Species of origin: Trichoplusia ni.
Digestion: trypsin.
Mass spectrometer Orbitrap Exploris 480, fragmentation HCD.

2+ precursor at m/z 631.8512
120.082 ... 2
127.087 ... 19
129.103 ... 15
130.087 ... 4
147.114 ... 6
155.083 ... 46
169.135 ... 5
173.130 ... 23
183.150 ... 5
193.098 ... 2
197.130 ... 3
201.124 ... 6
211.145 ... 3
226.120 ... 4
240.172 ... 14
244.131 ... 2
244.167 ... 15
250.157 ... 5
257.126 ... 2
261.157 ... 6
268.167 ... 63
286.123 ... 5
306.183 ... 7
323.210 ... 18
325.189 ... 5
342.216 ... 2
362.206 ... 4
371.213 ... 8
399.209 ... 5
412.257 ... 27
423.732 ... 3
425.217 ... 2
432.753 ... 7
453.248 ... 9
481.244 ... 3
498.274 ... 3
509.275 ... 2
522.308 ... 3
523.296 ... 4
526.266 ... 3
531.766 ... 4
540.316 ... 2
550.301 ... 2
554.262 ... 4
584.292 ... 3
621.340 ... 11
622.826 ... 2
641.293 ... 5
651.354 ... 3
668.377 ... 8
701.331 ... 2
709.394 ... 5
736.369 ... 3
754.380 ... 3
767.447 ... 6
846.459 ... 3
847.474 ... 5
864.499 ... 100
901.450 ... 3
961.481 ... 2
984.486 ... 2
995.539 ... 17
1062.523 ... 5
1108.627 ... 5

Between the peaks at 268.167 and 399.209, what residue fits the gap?
With a residue mass of 131.040, methionine (M) matches the gap of 131.042.

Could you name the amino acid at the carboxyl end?
Lysine (K).

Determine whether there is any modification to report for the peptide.
No, none.

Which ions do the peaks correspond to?
  147.114 y1 +K
  244.167 y2 +P
  412.257 y4 +PA
  540.316 y5 +Q
  668.377 y6 +Q
  767.447 y7 +V
  864.499 y8 +P
  432.753 y8^2+
  995.539 y9 +M
  498.274 y9^2+
  1108.627 y10 +L
  155.083 b2 +GP
  268.167 b3 +L
  399.209 b4 +M
  129.103 y1-H2O
  130.087 y1-NH3
  523.296 y5-NH3
  651.354 y6-NH3
  847.474 y8-NH3
  250.157 b3-H2O
  127.087 a2
  240.172 a3
  371.213 a4
  169.135 PV-CO internal
  183.150 PL-CO internal
  197.130 PV internal
  211.145 PL internal
  226.120 QP internal
  257.126 QQ internal
  325.189 PVQ internal
  425.217 QQPA internal
  453.248 PVQQ internal
  550.301 PVQQP internal
  621.340 PVQQPA internal

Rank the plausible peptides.
1. GPLMPVQQPAPK (0.99)

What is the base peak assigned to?
m/z: 864.499 | Ion: y8 | Description: the last 8 residues (PVQQPAPK), charge 1+

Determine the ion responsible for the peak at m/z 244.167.
Ion: y2. m/z: 244.167. Corresponds to the last 2 residues (PK), charge 1+.